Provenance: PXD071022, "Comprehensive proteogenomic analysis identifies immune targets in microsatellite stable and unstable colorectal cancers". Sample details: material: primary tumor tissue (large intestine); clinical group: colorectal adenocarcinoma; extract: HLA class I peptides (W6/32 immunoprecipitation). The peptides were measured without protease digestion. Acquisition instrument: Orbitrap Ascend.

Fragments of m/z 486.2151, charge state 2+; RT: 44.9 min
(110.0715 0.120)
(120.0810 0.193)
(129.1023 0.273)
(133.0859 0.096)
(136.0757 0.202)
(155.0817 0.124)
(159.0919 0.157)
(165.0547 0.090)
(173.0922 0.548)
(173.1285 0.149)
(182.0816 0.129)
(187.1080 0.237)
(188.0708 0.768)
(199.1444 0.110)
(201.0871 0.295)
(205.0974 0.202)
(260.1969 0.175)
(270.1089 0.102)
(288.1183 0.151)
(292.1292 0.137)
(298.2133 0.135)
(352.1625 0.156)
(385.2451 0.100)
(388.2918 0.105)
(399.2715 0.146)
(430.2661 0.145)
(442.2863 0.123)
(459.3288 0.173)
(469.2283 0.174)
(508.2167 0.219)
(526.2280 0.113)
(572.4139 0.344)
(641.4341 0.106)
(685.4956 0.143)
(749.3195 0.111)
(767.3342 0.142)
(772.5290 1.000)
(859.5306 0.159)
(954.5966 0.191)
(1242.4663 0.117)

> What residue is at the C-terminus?
W, that is, tryptophan.

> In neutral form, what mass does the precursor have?
Neutral mass: 970.416 Da; formula: (m/z − 1.00728) × 2.

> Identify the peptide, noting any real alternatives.
DVHSSPGSW
Conf.: 99%

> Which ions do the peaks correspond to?
187.1080 a2, 508.2167 b5-18, 205.0974 y1, 159.0919 imm(W), 352.1625 b3, 767.3342 b8, 292.1292 y2, 110.0715 imm(H), 526.2280 b5, 749.3195 b8-18
Likely co-fragmented peptide: AESLIAKKI (2+, m/z 486.81): 201.0871 b2, 260.1969 y2, 288.1183 b3, 388.2918 y3, 459.3288 y4, 572.4139 y5, 685.4956 y6, 772.5290 y7